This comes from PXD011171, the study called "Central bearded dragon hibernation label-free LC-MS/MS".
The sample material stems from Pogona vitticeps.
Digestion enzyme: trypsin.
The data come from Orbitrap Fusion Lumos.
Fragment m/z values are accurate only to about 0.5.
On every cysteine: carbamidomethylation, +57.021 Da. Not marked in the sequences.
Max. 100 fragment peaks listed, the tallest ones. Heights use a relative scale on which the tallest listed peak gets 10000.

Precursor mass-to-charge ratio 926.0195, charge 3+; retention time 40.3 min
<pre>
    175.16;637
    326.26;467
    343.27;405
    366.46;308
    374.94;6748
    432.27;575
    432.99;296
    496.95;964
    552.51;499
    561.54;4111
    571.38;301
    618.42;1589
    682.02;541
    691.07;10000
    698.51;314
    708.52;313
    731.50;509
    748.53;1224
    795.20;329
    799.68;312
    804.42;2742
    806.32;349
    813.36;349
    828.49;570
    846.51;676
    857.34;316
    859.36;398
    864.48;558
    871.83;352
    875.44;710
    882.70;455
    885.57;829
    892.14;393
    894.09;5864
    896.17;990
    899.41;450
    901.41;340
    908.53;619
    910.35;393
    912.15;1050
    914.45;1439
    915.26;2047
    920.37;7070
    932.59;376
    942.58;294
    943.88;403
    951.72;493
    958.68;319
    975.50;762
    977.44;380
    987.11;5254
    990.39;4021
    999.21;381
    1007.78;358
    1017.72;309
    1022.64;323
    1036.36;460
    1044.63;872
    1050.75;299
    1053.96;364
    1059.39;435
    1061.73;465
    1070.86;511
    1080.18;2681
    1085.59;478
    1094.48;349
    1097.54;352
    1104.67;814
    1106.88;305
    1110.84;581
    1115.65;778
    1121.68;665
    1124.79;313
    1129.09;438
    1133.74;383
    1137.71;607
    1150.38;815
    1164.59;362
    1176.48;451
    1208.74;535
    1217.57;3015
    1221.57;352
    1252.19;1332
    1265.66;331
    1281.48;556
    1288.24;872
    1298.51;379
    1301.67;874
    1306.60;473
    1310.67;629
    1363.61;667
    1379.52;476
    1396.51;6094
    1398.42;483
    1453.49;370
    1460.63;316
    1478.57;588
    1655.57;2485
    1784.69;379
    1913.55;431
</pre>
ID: WRCDADADCMDGSDEEDCGTRVR
Match confidence: 0.99
Molecular formula: C105H162N36O45S4; Calculated monoisotopic mass: 2775.0378 Da; Share of listed intensity explained: 71%; Bond coverage: 17 of 22; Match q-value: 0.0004; From protein: Prolow-density lipoprotein receptor-related protein 1 isoform X1 (LRP1, A0A6J0SDP0); Residues: 3702-3724; Measured neutral mass: 2775.037 Da; Order taken from the database: W1-R2, S13-D14, C18-R21
Ion assignments: {"175.16": "y1", "326.26": "b2-NH3", "343.27": "b2", "374.94": "y6++", "432.27": "y7++", "496.95": "y8++", "561.54": "y9++", "571.38": "y5-NH3", "618.42": "b4", "691.07": "y12++", "748.53": "y6 or y13++", "804.42": "b6", "828.49": "b14++", "846.51": "y7-NH3", "857.34": "b7-H2O", "875.44": "b7", "894.09": "y15++", "920.37": "p-H2O+++", "975.50": "y8-NH3", "987.11": "y17++", "990.39": "b8", "1044.63": "y18++", "1080.18": "y19++", "1104.67": "y9-NH3", "1121.68": "y9", "1137.71": "y20++", "1150.38": "b9", "1217.57": "y21++", "1252.19": "b21++", "1281.48": "b10", "1301.67": "b22++", "1396.51": "b11", "1453.49": "b12", "1655.57": "b14", "1784.69": "b15", "1913.55": "b16"}